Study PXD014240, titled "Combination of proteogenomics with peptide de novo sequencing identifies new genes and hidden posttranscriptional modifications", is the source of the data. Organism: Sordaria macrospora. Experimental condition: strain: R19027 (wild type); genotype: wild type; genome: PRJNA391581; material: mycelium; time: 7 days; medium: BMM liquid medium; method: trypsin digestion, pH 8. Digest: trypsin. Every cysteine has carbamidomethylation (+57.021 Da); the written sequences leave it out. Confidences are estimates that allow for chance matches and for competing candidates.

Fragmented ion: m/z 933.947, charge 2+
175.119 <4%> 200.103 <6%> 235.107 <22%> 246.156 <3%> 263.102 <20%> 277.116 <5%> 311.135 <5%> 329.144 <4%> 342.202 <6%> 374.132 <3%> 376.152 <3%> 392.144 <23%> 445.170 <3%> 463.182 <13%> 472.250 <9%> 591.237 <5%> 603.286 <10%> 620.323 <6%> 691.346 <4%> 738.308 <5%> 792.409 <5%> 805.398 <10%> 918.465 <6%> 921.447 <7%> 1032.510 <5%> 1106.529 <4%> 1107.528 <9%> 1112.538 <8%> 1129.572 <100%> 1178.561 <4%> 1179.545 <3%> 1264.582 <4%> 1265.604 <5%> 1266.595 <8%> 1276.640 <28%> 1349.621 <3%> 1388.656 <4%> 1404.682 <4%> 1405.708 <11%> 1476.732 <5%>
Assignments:
175.12 y1
620.32 y4
691.35 y5
805.40 y6
918.47 y7
1032.51 y8
1129.57 y9
1276.64 y10
1404.68 y11
263.10 b2
392.14 b3
463.18 b4
591.24 b5
738.31 b6
603.29 y4-17
1112.54 y9-17
374.13 b3-18
445.17 b4-18
235.11 a2
200.10 int AQ
277.12 int FE
311.14 int EAQ-18
329.14 int EAQ
Best match: DFEAQFPNLNAW[Dioxidation]LNR - good
PTMs: dioxidation on W12; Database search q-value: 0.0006; Taxon: Sordaria macrospora